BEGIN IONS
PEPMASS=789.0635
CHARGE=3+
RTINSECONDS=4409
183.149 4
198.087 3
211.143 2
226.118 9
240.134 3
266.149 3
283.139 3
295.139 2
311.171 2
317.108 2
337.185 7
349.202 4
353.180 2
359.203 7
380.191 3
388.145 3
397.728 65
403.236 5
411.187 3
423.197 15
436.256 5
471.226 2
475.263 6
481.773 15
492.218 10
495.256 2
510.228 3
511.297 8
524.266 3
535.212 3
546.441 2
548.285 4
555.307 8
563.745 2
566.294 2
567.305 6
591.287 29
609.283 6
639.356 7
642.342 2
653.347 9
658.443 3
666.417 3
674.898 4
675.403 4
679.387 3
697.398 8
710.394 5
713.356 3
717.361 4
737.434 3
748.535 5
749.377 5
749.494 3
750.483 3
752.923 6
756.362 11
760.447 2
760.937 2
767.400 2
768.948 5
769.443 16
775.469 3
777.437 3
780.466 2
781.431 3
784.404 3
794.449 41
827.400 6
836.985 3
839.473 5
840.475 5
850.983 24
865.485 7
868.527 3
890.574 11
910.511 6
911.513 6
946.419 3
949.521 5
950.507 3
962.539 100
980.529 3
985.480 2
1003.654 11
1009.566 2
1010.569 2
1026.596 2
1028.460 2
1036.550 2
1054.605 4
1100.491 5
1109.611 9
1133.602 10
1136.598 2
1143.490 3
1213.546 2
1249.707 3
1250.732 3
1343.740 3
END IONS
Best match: [+43.0058]-PGPQSVFANSDLFPAPPQIPSR, probability 0.99
Modifications: carbamylation on the N-terminus; Chemical formula: C107H161N29O32; Calculated mass: 2364.1862 Da; Intensity explained: 54%; Bond coverage: 12 of 21; Organism: Homo sapiens; Measured neutral mass: 2364.169 Da; Stretches of unproven order: P1-G2, V6-F7, N9-L12, P17-I19, P20-R22
Fragment ions:
| m/z | ion |
|---|---|
| 183.15 | IP-28 internal |
| 198.09 | b2 |
| 211.14 | IP internal |
| 226.12 | PQ internal |
| 266.15 | PAP internal |
| 283.14 | GPQ internal |
| 295.14 | b3 |
| 317.11 | NSD internal |
| 349.20 | y6(2+) |
| 359.20 | y3 |
| 388.15 | ANSD internal |
| 397.73 | y7(2+) |
| 423.20 | b4 |
| 436.26 | PPQI internal |
| 481.77 | y9(2+) |
| 492.22 | b5-18 |
| 510.23 | b5 |
| 555.31 | y10(2+) |
| 591.29 | b6-18 |
| 679.39 | y6-18 |
| 697.40 | y6 |
| 756.36 | b7 |
| 794.45 | y7 |
| 827.40 | b8 |
| 865.49 | y8 |
| 962.54 | y9 |
| 1109.61 | y10 |

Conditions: The sample comes from Homo sapiens. Enzyme used for proteolysis: trypsin. The spectra were recorded with HCD fragmentation.